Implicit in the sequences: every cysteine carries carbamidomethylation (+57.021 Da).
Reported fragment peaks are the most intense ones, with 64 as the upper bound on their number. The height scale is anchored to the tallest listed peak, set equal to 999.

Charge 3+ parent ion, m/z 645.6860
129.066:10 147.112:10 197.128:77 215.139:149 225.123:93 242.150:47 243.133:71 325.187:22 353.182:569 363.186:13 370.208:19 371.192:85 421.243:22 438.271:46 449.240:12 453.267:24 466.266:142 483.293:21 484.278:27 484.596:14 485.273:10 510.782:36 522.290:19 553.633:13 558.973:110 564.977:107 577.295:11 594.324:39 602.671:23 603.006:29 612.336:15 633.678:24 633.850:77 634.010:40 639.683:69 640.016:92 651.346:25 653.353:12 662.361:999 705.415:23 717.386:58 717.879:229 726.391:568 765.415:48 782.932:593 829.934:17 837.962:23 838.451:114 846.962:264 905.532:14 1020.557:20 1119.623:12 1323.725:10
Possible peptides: {"ELQLQGFVDTVTKLSEK": "99%"}
Mods: none; Elemental formula: C86H143N21O29; Calculated mass: 1934.0361 Da; Precursor error: +0.1 ppm; Bond coverage: 12 of 16; Order not shown by the fragments: T10-V11, T12-L14, S15-E16
Peak identities: y1 147.112; y3 363.186; y6 705.415; y8 905.532; y8 2+ 453.267; y9 1020.557; y9 2+ 510.782; y10 1119.623; y11 2+ 633.850; y12 1323.725; y12 2+ 662.361; y13 2+ 726.391; y14 2+ 782.932; y14 3+ 522.290; y15 2+ 846.962; y15 3+ 564.977; y16 3+ 602.671; b2 243.133; b3 371.192; b4 484.278; b5 612.336; y12-H2O 2+ 653.353; y13-H2O 2+ 717.386; y13-NH3 2+ 717.879; y15-H2O 2+ 837.962; y15-NH3 2+ 838.451; b2-H2O 225.123; b3-H2O 353.182; b4-H2O 466.266; b5-H2O 594.324; b6-H2O 651.346; a2 215.139; prec-H2O 3+ 639.683; prec-NH3 3+ 640.016; internal-LQ 242.150; internal-QLQ 370.208; internal-LQLQ 483.293; y16 3+ iso1 603.006

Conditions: Conditions of this sample: run type: standard. The technique used to fragment the peptides was HCD. Material: synthetic peptides.